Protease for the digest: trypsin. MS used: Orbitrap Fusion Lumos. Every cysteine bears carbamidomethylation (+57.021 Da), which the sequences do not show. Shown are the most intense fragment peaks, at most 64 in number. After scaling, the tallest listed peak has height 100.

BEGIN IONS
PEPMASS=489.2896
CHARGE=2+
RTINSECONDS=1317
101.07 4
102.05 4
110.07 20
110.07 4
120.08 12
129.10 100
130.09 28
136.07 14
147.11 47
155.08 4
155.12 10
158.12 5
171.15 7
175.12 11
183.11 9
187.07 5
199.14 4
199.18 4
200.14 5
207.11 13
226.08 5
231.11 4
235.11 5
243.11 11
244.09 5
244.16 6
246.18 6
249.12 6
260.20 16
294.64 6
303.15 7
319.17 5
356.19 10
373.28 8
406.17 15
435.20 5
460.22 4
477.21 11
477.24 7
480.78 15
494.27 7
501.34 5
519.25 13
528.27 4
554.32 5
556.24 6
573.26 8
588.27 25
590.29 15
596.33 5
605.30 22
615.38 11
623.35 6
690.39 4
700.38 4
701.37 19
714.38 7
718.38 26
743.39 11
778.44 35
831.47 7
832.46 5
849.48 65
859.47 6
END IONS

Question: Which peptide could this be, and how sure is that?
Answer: KAYNQLIK
How sure: 99%

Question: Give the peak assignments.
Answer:
y1: 147.11
y2: 260.20
y3: 373.28
y4: 501.34
y5: 615.38
y6: 778.44
y7: 849.48
b2: 200.14
b4: 477.24
b5: 605.30
b5^2: 303.15
b6: 718.38
b7: 831.47
y1-H2O: 129.10
y1-NH3: 130.09
y7-NH3: 832.46
b2-NH3: 183.11
b4-NH3: 460.22
b5-NH3: 588.27
b5-NH3^2: 294.64
b6-H2O: 700.38
a6: 690.39
prec-NH3^2: 480.78
AY-CO internal: 207.11
AY internal: 235.11
NQ internal: 243.11
NQL internal: 356.19
YNQ internal: 406.17
AYNQ internal: 477.21
YNQL internal: 519.25
imm. Q: 101.07
imm. Y: 136.07

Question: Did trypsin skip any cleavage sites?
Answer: 1 left uncut: after K1.

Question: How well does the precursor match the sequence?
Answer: Calculated m/z 489.2926 implies an error of -6.0 ppm.

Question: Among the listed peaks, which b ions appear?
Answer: b2, b4, b5, b6 and b7.

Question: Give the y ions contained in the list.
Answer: y1, y2, y3, y4, y5, y6 and y7.